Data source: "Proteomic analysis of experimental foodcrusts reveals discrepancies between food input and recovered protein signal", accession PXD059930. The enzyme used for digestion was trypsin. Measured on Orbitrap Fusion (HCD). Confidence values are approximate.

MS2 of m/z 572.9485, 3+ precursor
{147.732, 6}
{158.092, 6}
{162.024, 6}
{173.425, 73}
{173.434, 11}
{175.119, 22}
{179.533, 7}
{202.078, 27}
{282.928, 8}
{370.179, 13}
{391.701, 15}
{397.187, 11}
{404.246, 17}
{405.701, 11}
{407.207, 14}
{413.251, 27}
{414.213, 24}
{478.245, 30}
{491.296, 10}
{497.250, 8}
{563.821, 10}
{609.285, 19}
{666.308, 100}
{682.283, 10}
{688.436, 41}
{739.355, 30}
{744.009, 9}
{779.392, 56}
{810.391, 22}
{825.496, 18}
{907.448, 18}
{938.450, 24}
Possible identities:
  LYHPNNAQLGMATMR | 99%
Modified residues: none; Calculated monoisotopic mass: 1715.8236 Da; Protein match: [histone H3]-lysine(4) N-trimethyltransferase (LOC106565613, A0A1S3LBQ9); Location: 383-397; Protein's organism: Salmo salar; Observed mass: 1715.824 Da
Fragment ions: y1-NH3 at 158.09, y1 at 175.12, b6++ at 370.18, b7-NH3++ at 397.19, b7++ at 405.70, y3 at 407.21, b3 at 414.21, y4 at 478.25, y5 at 609.29, y6 at 666.31, b6 at 739.36, y7 at 779.39, b7 at 810.39, y8 at 907.45, b8 at 938.45